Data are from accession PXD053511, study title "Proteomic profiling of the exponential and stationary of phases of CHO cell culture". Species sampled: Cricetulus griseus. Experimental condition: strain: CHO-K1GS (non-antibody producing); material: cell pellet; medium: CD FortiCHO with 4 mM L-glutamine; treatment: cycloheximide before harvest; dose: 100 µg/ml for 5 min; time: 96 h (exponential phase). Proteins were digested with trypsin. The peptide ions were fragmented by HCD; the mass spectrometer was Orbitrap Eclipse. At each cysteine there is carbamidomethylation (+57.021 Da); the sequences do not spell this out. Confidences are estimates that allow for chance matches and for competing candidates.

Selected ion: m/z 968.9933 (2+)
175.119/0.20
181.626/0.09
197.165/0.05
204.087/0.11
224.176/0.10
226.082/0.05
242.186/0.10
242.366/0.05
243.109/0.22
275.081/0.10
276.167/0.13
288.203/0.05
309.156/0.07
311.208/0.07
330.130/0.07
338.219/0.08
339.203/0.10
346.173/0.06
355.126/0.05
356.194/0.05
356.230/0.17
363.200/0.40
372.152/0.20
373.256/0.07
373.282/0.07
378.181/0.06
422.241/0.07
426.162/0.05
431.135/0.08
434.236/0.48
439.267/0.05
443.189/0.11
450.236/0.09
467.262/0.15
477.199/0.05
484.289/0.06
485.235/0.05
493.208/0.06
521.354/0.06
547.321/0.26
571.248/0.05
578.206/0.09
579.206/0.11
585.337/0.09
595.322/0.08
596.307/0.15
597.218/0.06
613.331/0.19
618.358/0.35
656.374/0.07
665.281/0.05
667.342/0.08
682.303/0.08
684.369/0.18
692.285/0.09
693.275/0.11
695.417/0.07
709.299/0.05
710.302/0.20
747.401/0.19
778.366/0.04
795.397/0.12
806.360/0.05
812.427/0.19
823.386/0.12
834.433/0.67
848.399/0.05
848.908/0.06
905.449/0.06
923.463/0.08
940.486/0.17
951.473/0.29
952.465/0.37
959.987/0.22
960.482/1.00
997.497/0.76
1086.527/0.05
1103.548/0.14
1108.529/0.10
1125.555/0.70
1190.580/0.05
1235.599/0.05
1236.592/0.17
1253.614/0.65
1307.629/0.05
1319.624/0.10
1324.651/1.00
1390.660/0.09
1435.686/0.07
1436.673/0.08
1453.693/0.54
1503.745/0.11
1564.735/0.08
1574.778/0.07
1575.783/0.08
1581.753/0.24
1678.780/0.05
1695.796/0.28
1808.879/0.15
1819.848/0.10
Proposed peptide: KLNQEAQQYSEALASTR [confident]
Mods: none; Theoretical neutral mass: 1935.9650 Da; Mass error: +3.6 ppm; Explained intensity: 78%; Order not shown by the fragments: none
What each peak is: 175.119: y1, 224.176: b2-H2O, 242.186: b2, 243.109: internal NQ, 276.167: y2, 338.219: b3-H2O, 339.203: b3-NH3, 346.173: y3-NH3, 356.194: internal LNQ, 356.230: b3, 363.200: y3, 372.152: internal NQE, 434.236: y4, 443.189: internal NQEA, 467.262: b4-NH3, 484.289: b4, 485.235: internal LNQE, 547.321: y5, 585.337: a5, 595.322: b5-H2O, 596.307: b5-NH3, 613.331: b5, 618.358: y6, 656.374: a6, 667.342: b6-NH3, 684.369: b6, 747.401: y7, 795.397: b7-NH3, 812.427: b7, 834.433: y8, 848.399: y15²⁺, 848.908: y15²⁺ isotope, 923.463: b8-NH3, 940.486: b8, 959.987: p-H2O²⁺, 960.482: p-NH3²⁺, 997.497: y9, 1086.527: b9-NH3, 1103.548: b9, 1108.529: y10-NH3, 1125.555: y10, 1190.580: b10, 1235.599: y11-H2O, 1236.592: y11-NH3, 1253.614: y11, 1307.629: y12-NH3, 1319.624: b11, 1324.651: y12, 1390.660: b12, 1435.686: y13-H2O, 1436.673: y13-NH3, 1453.693: y13, 1503.745: b13, 1564.735: y14-NH3, 1574.778: b14, 1575.783: b14 isotope, 1581.753: y14, 1678.780: y15-NH3, 1695.796: y15, 1808.879: y16